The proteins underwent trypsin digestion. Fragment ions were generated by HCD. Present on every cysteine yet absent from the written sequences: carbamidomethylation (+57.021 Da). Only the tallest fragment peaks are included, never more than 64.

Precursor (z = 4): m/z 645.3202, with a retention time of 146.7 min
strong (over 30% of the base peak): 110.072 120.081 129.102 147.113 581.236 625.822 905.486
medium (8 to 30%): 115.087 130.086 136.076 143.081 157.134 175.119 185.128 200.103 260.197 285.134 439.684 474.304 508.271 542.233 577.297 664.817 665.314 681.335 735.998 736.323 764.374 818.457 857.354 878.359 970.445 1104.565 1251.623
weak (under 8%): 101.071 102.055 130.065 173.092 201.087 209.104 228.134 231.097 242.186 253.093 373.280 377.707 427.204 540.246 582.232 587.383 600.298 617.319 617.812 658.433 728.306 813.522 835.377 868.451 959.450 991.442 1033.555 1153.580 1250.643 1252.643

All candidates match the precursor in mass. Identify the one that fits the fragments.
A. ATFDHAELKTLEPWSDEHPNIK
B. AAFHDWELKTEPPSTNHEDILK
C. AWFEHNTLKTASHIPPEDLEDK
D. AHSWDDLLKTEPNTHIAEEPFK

B fits best. The b and y ions that match come to 3 for A, 18 for B, 2 for C and 2 for D.

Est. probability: 0.99
Marked peaks: 147.113 y_1; 260.197 y_2; 373.280 y_3; 377.707 y_6^2+; 868.451 y_7; 1153.580 y_10; 577.297 y_10^2+; 1250.643 y_11; 625.822 y_11^2+; 143.081 b_2; 427.204 b_4; 542.233 b_5; 728.306 b_6; 857.354 b_7; 970.445 b_8; 600.298 b_10^2+; 664.817 b_11^2+; 735.998 b_19^3+; 129.102 y_1-H2O; 130.086 y_1-NH3; 242.186 y_2-H2O; 617.319 y_11-NH3^2+; 681.335 y_12-H2O^2+; 115.087 a_2; 231.097 internal TE; 253.093 internal HD; 285.134 internal FH; 102.055 imm(E); 110.072 imm(H); 120.081 imm(F); 665.314 b_11^2+ M+1